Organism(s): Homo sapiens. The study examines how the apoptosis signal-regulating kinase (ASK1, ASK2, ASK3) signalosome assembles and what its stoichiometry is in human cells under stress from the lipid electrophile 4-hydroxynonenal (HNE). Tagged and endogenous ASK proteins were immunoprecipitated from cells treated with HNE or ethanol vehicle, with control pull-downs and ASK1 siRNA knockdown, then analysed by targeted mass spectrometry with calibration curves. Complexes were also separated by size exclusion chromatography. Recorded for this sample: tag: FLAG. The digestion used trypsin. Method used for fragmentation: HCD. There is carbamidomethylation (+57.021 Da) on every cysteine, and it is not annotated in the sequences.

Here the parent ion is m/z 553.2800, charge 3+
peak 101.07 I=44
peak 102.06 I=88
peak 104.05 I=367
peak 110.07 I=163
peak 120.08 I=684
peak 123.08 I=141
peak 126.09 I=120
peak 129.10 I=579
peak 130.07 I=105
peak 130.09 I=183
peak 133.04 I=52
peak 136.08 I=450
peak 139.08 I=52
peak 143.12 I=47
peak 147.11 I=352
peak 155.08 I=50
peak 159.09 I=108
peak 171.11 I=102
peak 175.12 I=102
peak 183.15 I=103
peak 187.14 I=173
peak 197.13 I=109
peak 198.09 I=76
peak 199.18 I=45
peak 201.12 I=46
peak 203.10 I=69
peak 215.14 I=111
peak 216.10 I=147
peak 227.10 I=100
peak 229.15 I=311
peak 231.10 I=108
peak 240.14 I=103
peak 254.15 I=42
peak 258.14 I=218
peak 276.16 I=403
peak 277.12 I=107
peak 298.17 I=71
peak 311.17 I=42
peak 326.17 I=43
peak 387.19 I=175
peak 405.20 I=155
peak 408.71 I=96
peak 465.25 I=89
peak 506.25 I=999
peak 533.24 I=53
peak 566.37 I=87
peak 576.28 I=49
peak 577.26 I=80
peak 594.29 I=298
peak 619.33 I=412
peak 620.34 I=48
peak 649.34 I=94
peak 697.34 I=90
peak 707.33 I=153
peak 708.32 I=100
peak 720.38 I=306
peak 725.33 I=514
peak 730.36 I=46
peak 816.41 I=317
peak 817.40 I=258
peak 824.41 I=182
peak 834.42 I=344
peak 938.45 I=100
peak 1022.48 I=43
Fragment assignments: 102.06 immonium E; 104.05 immonium M; 120.08 immonium F; 129.10 y1-H2O; 130.07 y2-NH3²⁺; 130.09 y1-NH3; 143.12 a1; 147.11 y1; 171.11 b1; 187.14 int(TI-CO); 197.13 int(TI-H2O); 198.09 int(NT-H2O); 203.10 y3²⁺; 215.14 int(TI); 216.10 int(NT); 231.10 int(TE); 258.14 y2-H2O; 276.16 y2; 277.12 int(FE); 387.19 y3-H2O; 405.20 y3; 408.71 y7-H2O²⁺; 465.25 b3; 506.25 y4; 576.28 b4-H2O; 577.26 b4-NH3; 594.29 b4; 619.33 y5; 697.34 a5; 707.33 b5-H2O; 720.38 y6; 725.33 b5; 816.41 y7-H2O; 817.40 y7-NH3; 824.41 b6; 834.42 y7; 938.45 b7
Match: [+42.0106]-KFFEMVNTITEEK
Probability: 0.99
Modified residues: acetylation on the N-terminus; Calculated mass: 1656.8069 Da; Precursor mass error: +6.8 ppm; Backbone bonds with an ion: 11 of 12; Source protein: Mitogen-activated protein kinase kinase kinase 5 (MAP3K5, Q99683); Residues: 645-657; Neutral mass: 1656.818 Da; Stretches of unproven order: none